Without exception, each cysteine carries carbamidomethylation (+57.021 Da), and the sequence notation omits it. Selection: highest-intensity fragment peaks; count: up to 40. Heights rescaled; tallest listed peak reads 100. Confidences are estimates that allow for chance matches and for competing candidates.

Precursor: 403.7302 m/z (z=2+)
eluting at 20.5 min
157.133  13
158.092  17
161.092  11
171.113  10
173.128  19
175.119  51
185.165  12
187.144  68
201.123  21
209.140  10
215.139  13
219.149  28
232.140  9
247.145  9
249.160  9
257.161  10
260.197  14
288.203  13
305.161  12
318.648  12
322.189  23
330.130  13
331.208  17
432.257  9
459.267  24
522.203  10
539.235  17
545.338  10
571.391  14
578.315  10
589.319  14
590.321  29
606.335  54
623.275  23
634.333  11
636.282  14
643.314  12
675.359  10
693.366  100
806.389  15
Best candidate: ISFQVGR
How sure: fairly confident, 95%
Mods: none
Elemental formula: C36H59N11O10
Calculated monoisotopic mass: 805.4446 Da
Explained intensity: 41%
Backbone bonds with an ion: 6 of 6
Observed mass: 805.446 Da
What each peak is:
y6: 693.366
y5: 606.335
y1: 175.119
y4: 459.267
b2: 201.123
a2: 173.128
y3: 331.208
y1-NH3: 158.092
y6-H2O: 675.359
y2: 232.140

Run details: Taxonomy: Nicotiana benthamiana. The sample: material: leaf; treatment: biotin labelling; time: 2 h; extract: streptavidin enrichment of biotinylated proteins. Proteins were proteolysed with trypsin. Spectra were recorded on Q Exactive using HCD fragmentation.